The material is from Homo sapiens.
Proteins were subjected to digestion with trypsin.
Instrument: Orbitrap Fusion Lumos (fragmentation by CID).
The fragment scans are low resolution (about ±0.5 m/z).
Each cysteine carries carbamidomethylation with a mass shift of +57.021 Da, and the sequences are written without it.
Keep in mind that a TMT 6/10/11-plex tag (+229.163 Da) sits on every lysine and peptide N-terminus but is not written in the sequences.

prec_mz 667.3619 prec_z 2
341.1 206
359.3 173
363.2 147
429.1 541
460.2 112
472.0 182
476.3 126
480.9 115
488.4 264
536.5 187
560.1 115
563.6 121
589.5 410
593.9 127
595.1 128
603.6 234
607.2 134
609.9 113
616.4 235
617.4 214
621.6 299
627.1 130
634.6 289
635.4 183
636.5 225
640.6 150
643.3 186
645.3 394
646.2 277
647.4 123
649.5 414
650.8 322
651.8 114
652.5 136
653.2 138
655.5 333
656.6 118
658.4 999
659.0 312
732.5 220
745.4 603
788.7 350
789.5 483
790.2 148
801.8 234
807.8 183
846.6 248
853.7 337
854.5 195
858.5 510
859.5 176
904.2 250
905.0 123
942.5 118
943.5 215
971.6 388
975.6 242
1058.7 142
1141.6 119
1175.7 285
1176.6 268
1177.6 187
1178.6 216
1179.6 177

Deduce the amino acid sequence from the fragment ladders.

Converting the precursor at m/z 667.3619 (2+) to neutral mass gives 1332.709 Da.

y-ion series, C-terminus onward, starting at 19.018 (water plus a proton):
y 363.2: +344.2 = an unresolved gap
y 476.3: +113.1 = L/I
y 589.5: +113.2 = L/I
y 846.6: +257.1 = a gap that fits A + W, or C(+57.02) + P, or E + Q, or R + T (order open)
y 975.6: +129.0 = E
The gap from the last y ion to the whole peptide (MH+) is 358.1, which corresponds to E with the terminal +229.16

We read the b series from the N-terminus, starting from a proton (1.007):
b1 359.3: +358.3 = E with the terminal +229.16
b2 488.4: +129.1 = E
b3 616.4: +128.0 = Q
b4 745.4: +129.0 = E
b5 858.5: +113.1 = L/I
b6 971.6: +113.1 = L/I
b7 1058.7: +87.1 = S
From the last b ion to the whole peptide (MH+, less water): 257.0 = a gap that fits A + W, or C(+57.02) + P, or E + Q, or R + T (order open)

So far the sequence reads EEQELLS[257.0], with masses in place of the unread parts. Mass does not tell L from I, so L stands for either.

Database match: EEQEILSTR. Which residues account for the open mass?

TR weighs 257.149, for the gap of 257.0.
The whole peptide comes to 1332.709 Da, against 1332.709 measured.

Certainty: 99%
Ions assigned: [(363.2, "y3"), (476.3, "y4"), (589.5, "y5"), (846.6, "y7"), (975.6, "y8"), (359.3, "b1"), (488.4, "b2"), (616.4, "b3"), (745.4, "b4"), (858.5, "b5"), (971.6, "b6"), (1058.7, "b7"), (1141.6, "b8-H2O"), (658.4, "precursor-H2O++"), (859.5, "b5 isotope")]